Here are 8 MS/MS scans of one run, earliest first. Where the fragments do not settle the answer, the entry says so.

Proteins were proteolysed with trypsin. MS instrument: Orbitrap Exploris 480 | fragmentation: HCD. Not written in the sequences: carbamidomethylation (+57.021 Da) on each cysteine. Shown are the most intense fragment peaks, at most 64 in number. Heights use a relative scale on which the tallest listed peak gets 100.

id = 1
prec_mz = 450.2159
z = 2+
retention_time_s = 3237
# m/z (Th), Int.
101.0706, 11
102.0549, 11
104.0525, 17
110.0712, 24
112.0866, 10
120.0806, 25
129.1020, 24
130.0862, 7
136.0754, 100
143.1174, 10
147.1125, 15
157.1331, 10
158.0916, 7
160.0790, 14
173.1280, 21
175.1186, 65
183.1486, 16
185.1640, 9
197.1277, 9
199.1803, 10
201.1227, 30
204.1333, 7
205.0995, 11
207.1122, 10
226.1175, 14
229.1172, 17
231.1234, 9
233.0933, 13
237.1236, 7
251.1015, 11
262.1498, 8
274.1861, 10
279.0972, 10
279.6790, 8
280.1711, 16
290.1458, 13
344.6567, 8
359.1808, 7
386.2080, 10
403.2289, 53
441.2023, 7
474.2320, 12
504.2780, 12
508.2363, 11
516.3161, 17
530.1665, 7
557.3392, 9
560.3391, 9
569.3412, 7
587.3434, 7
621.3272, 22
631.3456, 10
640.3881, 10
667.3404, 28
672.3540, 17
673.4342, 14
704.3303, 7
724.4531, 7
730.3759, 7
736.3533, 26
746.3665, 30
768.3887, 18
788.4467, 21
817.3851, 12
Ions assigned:
m/z 136.08: immonium Y
m/z 175.12: y_1
m/z 403.23: y_3
m/z 667.34: y_5
m/z 768.39: y_6
m/z 104.05: immonium M
m/z 233.09: b_2
m/z 290.15: y_2
m/z 504.28: y_4
m/z 205.10: a_2
m/z 112.09: immonium R-17
m/z 158.09: y_1-17
Peptide call: MTYTLDR 98%
Modifications: none; Chemical formula: C38H62N10O13S; Intensity explained: 34%; Order not fixed by the main ion series: none

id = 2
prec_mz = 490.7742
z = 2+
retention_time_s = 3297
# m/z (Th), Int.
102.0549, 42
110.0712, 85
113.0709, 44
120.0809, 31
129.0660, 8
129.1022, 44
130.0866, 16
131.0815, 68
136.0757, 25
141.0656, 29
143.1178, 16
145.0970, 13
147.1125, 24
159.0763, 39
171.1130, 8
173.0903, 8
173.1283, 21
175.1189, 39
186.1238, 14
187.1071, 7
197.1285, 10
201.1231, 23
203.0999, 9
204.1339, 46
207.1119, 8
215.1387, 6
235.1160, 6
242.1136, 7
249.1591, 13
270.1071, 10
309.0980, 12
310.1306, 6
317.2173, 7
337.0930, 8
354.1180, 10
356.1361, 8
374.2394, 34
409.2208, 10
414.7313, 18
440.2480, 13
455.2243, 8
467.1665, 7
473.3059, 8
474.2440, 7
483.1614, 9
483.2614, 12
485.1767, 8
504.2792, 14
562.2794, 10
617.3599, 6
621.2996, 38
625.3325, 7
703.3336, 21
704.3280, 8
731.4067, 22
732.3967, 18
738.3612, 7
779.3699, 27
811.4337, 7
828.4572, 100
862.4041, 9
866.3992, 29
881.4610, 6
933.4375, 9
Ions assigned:
m/z 204.13: y_2
m/z 129.10: y_1-18
m/z 136.08: immonium Y
m/z 147.11: y_1
m/z 143.12: a_2
m/z 130.09: y_1-17
m/z 186.12: y_2-18
m/z 171.11: b_2
m/z 317.22: y_3
m/z 187.11: y_2-17
Peptide call: VAKDYSIGK 70%

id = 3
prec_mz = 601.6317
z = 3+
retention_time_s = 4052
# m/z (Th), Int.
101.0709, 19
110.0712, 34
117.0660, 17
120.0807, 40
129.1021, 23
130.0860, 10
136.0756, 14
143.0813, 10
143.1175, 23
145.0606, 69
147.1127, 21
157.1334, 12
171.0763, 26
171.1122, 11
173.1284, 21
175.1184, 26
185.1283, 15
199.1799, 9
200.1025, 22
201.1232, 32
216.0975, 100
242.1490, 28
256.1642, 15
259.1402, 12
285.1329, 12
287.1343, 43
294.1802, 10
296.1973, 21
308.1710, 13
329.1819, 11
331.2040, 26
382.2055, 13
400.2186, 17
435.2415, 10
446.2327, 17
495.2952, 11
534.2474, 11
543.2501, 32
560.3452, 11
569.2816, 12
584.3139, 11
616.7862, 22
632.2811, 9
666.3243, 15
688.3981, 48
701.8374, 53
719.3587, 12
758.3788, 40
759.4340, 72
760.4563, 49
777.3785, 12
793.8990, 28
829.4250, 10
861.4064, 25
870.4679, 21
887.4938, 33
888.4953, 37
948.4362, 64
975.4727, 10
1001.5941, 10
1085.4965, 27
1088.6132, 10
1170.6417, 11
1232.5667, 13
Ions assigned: nothing assigned
Peptide call: none found
Some peaks fit a peptide that may have been co-isolated: SGAALAVFHSTGAADDGVR (3+, m/z 601.30): b_2 145.06, y_1 175.12, b_3 216.10, b_4 287.13, b_5 400.22, y_4 446.23, y_9 861.41, y_10 948.44, y_11 1085.50, y_12 1232.57

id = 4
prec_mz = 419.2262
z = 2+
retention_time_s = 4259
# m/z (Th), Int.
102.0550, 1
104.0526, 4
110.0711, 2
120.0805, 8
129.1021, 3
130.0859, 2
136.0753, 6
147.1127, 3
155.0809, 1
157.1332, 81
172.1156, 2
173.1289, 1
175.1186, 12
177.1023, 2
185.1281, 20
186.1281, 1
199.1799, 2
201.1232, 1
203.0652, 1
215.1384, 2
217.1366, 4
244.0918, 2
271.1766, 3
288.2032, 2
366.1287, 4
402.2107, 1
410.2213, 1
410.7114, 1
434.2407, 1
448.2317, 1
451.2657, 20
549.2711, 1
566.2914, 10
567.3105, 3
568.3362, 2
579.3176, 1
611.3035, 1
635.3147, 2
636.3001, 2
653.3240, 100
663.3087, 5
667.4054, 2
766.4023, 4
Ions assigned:
m/z 653.32: y_5
m/z 157.13: a_2
m/z 185.13: b_2
m/z 451.27: y_3
m/z 175.12: y_1
m/z 566.29: y_4
m/z 136.08: immonium Y
m/z 366.13: int SDY
m/z 766.40: y_6
m/z 271.18: y_2-17
m/z 288.20: y_2
m/z 636.30: y_5-17
m/z 635.31: y_5-18
m/z 201.12: int LS
m/z 434.24: y_3-17
m/z 410.71: precursor-17^2+
m/z 203.07: int SD
m/z 549.27: y_4-17
m/z 410.22: precursor-18^2+
m/z 173.13: int LS-28
Peptide call: ALSDYLR 95%
Modifications: none; Chemical formula: C37H60N10O12; Intensity explained: 83%; Order not fixed by the main ion series: none

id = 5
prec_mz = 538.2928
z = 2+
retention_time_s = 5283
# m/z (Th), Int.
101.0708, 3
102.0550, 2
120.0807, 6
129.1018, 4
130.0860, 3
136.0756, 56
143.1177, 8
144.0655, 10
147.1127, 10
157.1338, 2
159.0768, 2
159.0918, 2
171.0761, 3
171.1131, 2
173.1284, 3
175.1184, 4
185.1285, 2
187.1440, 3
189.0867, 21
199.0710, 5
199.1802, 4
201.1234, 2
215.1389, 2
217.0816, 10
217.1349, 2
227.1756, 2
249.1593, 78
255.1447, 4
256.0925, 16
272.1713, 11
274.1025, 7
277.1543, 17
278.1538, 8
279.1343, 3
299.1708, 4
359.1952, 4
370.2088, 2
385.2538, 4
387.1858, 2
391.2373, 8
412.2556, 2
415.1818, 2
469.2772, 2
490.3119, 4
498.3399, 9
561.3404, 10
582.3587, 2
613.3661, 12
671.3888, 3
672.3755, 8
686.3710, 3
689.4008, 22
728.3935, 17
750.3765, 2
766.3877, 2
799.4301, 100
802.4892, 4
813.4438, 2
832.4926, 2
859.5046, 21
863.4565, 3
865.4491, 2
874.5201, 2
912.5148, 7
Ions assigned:
m/z 799.43: y_7
m/z 249.16: a_2
m/z 136.08: immonium Y
m/z 277.15: b_2
m/z 728.39: y_6
m/z 613.37: y_5
m/z 272.17: y_2
m/z 498.34: y_4
m/z 912.51: y_8
m/z 175.12: y_1
m/z 199.18: int LI-28
m/z 255.14: y_2-17
m/z 385.25: y_3
m/z 415.18: int IADD
m/z 185.13: int IA
m/z 157.13: int IA-28
m/z 227.18: int LI
Peptide call: YIADDLIPR 99%
Modifications: none; Chemical formula: C49H78N12O15; Intensity explained: 57%; Order not fixed by the main ion series: none
Likely co-fragmented peptide: DTGIQAVLMK (2+, m/z 538.29): y_1 147.11, b_2 217.08, b_3 274.10, y_2 278.15, b_4 387.19, y_3 391.24, y_5 561.34, y_6 689.40, y_7 802.49, y_8 859.50

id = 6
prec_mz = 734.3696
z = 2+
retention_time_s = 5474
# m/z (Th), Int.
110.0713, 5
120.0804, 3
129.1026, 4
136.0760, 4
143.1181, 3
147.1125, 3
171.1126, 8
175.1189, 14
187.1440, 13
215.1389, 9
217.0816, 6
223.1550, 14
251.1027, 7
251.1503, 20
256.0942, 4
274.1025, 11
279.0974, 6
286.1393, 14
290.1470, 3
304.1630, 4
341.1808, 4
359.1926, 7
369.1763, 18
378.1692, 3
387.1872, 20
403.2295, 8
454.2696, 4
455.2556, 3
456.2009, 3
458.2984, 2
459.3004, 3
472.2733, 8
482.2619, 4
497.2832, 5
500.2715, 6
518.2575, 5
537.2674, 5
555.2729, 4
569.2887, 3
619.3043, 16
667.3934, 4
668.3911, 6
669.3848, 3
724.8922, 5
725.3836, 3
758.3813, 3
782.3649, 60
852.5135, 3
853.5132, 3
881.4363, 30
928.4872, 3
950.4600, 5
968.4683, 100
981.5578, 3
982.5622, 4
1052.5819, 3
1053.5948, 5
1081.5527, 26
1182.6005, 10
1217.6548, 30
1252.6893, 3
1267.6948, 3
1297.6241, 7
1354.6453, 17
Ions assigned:
m/z 968.47: y_8
m/z 782.36: y_6
m/z 881.44: y_7
m/z 1081.55: y_9
m/z 387.19: b_4
m/z 369.18: b_4-18
m/z 1354.65: y_12
m/z 619.30: y_5
m/z 286.14: b_3
m/z 175.12: y_1
m/z 187.14: int TL-28
m/z 274.10: int GDT
m/z 1182.60: y_10
m/z 215.14: int TL
m/z 403.23: y_3
m/z 171.11: b_2
m/z 472.27: a_5
m/z 359.19: a_4
m/z 1297.62: y_11
m/z 500.27: b_5
m/z 217.08: int DT
m/z 518.26: y_4
m/z 950.46: y_8-18
m/z 482.26: b_5-18
m/z 136.08: immonium Y
m/z 256.09: int GDT-18
m/z 143.12: a_2
m/z 569.29: b_6-18
m/z 290.15: y_2
Peptide call: IGDTLSVYTDIDR 50% / IGDTLSVYTDVER 40%
The fragments do not clearly separate these candidates.

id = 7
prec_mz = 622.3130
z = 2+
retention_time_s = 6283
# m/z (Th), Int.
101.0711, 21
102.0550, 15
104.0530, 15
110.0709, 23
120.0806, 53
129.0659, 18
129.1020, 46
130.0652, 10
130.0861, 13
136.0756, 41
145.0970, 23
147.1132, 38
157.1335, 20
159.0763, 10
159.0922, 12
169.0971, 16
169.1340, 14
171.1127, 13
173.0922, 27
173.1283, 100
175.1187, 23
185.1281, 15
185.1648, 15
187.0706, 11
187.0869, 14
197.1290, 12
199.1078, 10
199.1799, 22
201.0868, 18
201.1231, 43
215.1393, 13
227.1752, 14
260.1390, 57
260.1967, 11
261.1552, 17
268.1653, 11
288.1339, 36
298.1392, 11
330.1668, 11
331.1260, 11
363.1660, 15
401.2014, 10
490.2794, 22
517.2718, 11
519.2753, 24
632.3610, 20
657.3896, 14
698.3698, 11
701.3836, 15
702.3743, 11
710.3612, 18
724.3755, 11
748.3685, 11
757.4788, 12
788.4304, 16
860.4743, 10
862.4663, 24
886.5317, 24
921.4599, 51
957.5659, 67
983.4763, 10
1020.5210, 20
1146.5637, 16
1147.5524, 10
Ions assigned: nothing assigned
Peptide call: unknown

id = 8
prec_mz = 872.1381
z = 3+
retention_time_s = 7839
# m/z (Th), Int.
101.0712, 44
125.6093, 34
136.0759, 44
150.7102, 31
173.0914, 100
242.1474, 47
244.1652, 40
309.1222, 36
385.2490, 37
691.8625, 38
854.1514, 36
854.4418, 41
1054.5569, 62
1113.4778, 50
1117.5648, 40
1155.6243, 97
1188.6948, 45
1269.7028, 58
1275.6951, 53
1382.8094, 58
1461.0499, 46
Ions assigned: nothing assigned
Peptide call: unidentified